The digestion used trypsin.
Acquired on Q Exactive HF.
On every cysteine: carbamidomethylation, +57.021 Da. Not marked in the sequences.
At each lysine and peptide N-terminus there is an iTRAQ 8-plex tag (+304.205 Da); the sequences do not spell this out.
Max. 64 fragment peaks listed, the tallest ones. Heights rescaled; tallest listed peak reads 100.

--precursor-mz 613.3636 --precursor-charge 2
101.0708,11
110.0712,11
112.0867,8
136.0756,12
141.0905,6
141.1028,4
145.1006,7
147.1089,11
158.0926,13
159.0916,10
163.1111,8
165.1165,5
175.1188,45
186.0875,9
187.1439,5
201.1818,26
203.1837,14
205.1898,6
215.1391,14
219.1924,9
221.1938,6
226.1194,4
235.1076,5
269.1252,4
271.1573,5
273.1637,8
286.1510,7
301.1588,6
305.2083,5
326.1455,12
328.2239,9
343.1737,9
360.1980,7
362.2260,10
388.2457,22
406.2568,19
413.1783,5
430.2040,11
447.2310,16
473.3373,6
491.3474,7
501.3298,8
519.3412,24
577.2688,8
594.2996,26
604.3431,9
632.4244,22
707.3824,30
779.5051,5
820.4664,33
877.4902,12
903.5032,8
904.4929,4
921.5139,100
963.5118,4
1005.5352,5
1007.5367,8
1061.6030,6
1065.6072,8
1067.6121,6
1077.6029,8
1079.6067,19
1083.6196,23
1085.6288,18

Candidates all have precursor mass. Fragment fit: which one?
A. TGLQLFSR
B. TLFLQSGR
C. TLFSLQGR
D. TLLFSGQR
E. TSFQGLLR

Selected: D, TLLFSGQR.

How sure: 99%
What each peak is:
101.0708: Imm-Q
112.0867: Imm-R-NH3
158.0926: y(1)-NH3+
175.1188: y(1)+
286.1510: y(2)-NH3+
343.1737: y(3)-NH3+
360.1980: y(3)+
406.2568: b(1)+
430.2040: y(4)-NH3+
447.2310: y(4)+
491.3474: a(2)+
501.3298: b(2)-H2O+
519.3412: b(2)+
577.2688: y(5)-NH3+
594.2996: y(5)+
632.4244: b(3)+
707.3824: y(6)+
820.4664: y(7)+